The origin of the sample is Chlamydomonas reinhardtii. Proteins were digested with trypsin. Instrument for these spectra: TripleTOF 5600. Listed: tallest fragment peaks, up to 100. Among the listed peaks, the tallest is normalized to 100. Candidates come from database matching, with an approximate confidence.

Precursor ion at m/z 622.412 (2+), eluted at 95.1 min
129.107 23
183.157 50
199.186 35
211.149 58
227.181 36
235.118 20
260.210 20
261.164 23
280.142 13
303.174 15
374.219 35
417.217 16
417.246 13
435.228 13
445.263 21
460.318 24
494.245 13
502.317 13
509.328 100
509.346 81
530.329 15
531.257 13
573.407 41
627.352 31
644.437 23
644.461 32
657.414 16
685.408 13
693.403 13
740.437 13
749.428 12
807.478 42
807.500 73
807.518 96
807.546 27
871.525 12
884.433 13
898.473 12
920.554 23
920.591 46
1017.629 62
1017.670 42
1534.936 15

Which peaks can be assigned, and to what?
[(199.186, "a2"), (227.181, "b2"), (435.228, "int(YALS)"), (460.318, "y4"), (509.328, "y9++"), (573.407, "y5"), (644.437, "y6"), (807.500, "y7"), (871.525, "b8"), (920.591, "y8"), (1017.629, "y9")]

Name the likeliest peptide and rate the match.
LLPLYALSLLK
Match confidence: 99%